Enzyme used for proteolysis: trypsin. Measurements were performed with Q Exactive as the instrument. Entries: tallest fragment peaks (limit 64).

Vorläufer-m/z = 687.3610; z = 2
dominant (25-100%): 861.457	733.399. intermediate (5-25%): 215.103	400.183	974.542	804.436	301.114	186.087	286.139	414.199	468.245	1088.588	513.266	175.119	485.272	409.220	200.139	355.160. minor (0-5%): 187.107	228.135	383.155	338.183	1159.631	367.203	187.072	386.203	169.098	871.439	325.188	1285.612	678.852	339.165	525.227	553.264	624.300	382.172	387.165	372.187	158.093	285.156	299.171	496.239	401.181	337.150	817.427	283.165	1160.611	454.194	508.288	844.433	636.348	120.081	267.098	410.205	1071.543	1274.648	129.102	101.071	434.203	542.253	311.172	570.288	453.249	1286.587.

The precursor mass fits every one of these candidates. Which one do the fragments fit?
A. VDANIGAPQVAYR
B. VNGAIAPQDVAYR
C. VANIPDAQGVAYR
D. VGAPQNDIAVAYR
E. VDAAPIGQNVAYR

Best fit: A
Count of matched b and y ions: 18 for A, 6 for B, 6 for C, 8 for D and 9 for E.

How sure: very strong, 99%
Peaks accounted for: 101.071 -> imm Q; 158.093 -> y1-NH3; 169.098 -> AP internal; 175.119 -> y1; 186.087 -> AN internal; 187.072 -> DA internal; 187.107 -> a2; 200.139 -> NI-CO internal; 215.103 -> b2; 228.135 -> NI internal; 285.156 -> NIG internal; 286.139 -> b3; 299.171 -> ANI internal; 301.114 -> DAN internal; 325.188 -> PQV internal; 338.183 -> y2; 367.203 -> y6++; 372.187 -> a4; 382.172 -> b4-H2O; 383.155 -> b4-NH3; 400.183 -> b4; 409.220 -> y3; 414.199 -> DANI internal; 485.272 -> a5; 496.239 -> b5-NH3; 508.288 -> y4; 513.266 -> b5; 553.264 -> b6-NH3; 570.288 -> b6; 624.300 -> b7-NH3; 636.348 -> y5; 678.852 -> precursor-NH3++; 733.399 -> y6; 804.436 -> y7; 844.433 -> y8-NH3; 861.457 -> y8; 974.542 -> y9; 1088.588 -> y10; 1159.631 -> y11; 1274.648 -> y12